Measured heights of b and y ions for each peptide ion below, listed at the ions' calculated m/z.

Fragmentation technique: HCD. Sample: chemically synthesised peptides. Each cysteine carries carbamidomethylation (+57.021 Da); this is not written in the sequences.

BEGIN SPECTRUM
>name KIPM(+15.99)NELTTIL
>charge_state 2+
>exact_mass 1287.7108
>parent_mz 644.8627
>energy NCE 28
"Ion m/z","Abund","Ion"
"132.102","154","y1"
"242.186","230","b2"
"245.186","483","y2"
"346.234","55","y3"
"365.184","121","b6^2+"
"421.726","230","b7^2+"
"447.281","22","y4"
"472.250","99","b8^2+"
"486.274","44","b4"
"522.773","198","b9^2+"
"579.315","143","b10^2+"
"600.317","11","b5"
"729.360","143","b6"
"842.444","220","b7"
"943.492","252","b8"
"1044.539","999","b9"
"1047.539","143","y9"
"1157.623","110","b10"
END SPECTRUM

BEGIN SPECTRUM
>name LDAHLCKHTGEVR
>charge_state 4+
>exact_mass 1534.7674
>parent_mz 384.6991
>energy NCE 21
"Ion m/z","Abund","Ion"
"229.118","20","b2"
"274.187","30","y2"
"349.683","30","y6^2+"
"412.880","80","y10^3+"
"436.559","180","y11^3+"
"460.251","30","y4"
"474.902","999","y12^3+"
"493.745","30","y8^2+"
"550.298","50","b5"
"561.299","40","y5"
"618.817","10","y10^2+"
END SPECTRUM

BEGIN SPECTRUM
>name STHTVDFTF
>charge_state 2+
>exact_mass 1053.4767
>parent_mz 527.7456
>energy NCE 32
"Ion m/z","Abund","Ion"
"166.086","999","y1"
"189.087","10","b2"
"267.134","270","y2"
"321.148","20","b6^2+"
"326.146","140","b3"
"394.682","30","b7^2+"
"427.194","220","b4"
"445.206","40","b8^2+"
"526.262","100","b5"
"641.289","480","b6"
"788.357","300","b7"
"889.405","100","b8"
END SPECTRUM

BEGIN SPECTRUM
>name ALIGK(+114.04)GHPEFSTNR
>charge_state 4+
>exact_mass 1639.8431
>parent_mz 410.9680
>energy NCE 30
"Ion m/z","Abund","Ion"
"175.119","150","y1"
"185.128","320","b2"
"195.608","10","y3^2+"
"289.162","130","y2"
"298.213","20","b3"
"390.210","240","y3"
"425.706","390","y7^2+"
"429.546","170","y10^3+"
"448.553","50","y11^3+"
"477.242","320","y4"
"486.248","60","y12^3+"
"494.236","330","y8^2+"
"522.747","200","y9^2+"
"624.310","430","y5"
"643.815","619","y10^2+"
"672.326","999","y11^2+"
"728.868","50","y12^2+"
"753.353","210","y6"
"850.405","829","y7"
"987.464","30","y8"
"1044.486","110","y9"
END SPECTRUM

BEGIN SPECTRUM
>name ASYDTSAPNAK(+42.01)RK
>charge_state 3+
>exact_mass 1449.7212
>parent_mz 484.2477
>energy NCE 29
"Ion m/z","Abund","Ion"
"147.113","30","y1"
"159.076","250","b2"
"303.214","20","y2"
"378.230","420","y6^2+"
"413.748","180","y7^2+"
"437.167","30","b4"
"457.264","240","y8^2+"
"473.319","30","y3"
"507.788","749","y9^2+"
"538.214","20","b5"
"544.357","40","y4"
"565.302","999","y10^2+"
"646.833","699","y11^2+"
"658.399","40","y5"
"690.349","320","y12^2+"
"755.452","569","y6"
"826.489","100","y7"
"913.521","80","y8"
"1014.569","40","y9"
"1129.596","20","y10"
END SPECTRUM

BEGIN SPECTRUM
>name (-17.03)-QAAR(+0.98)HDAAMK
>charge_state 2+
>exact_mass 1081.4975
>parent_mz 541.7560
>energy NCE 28
"Ion m/z","Abund","Ion"
"147.113","310","y1"
"254.114","20","b3"
"278.153","150","y2"
"336.660","190","y6^2+"
"349.190","60","y3"
"415.203","50","y7^2+"
"420.228","190","y4"
"450.721","60","y8^2+"
"535.254","210","y5"
"548.258","30","b5"
"663.284","80","b6"
"672.313","999","y6"
"734.322","80","b7"
"805.359","240","b8"
"936.399","110","b9"
END SPECTRUM

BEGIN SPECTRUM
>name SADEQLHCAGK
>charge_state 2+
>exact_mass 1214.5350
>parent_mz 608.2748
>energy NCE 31
"Ion m/z","Abund","Ion"
"147.113","234","y1"
"159.076","468","b2"
"204.134","425","y2"
"274.103","510","b3"
"275.171","234","y3"
"403.146","149","b4"
"407.205","42","y7^2+"
"435.202","786","y4"
"471.727","170","y8^2+"
"529.240","638","y9^2+"
"531.205","149","b5"
"564.759","276","y10^2+"
"572.261","999","y5"
"644.289","106","b6"
"685.345","638","y6"
"781.348","149","b7"
"813.404","361","y7"
"941.378","106","b8"
"942.446","234","y8"
"1012.415","85","b9"
"1057.473","489","y9"
"1069.437","170","b10"
END SPECTRUM

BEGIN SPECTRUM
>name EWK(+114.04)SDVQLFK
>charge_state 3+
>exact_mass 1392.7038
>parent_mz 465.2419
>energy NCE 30
"Ion m/z","Abund","Ion"
"147.113","669","y1"
"204.136","40","y3^2+"
"268.166","40","y4^2+"
"294.181","989","y2"
"316.129","20","b2"
"317.700","80","y5^2+"
"407.265","889","y3"
"430.201","50","b6^2+"
"535.324","999","y4"
"539.798","190","y8^2+"
"558.267","70","b3"
"632.838","50","y9^2+"
"634.392","519","y5"
"749.419","320","y6"
"760.326","40","b5"
"836.451","360","y7"
"859.394","30","b6"
END SPECTRUM

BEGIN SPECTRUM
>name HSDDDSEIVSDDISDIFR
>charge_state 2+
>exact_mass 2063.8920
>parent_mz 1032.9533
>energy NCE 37
"Ion m/z","Abund","Ion"
"175.119","509","y1"
"225.098","729","b2"
"322.187","80","y2"
"340.125","150","b3"
"435.271","999","y3"
"455.152","220","b4"
"550.298","60","y4"
"570.179","370","b5"
"637.330","80","y5"
"657.211","110","b6"
"750.414","849","y6"
"786.254","360","b7"
"865.441","539","y7"
"899.338","230","b8"
"980.468","190","y8"
"998.406","70","b9"
"1067.500","719","y9"
"1166.569","539","y10"
"1279.653","300","y11"
"1315.492","70","b12"
"1408.695","120","y12"
"1495.728","350","y13"
"1610.754","150","y14"
"1840.808","80","y16"
"1927.840","60","y17"
END SPECTRUM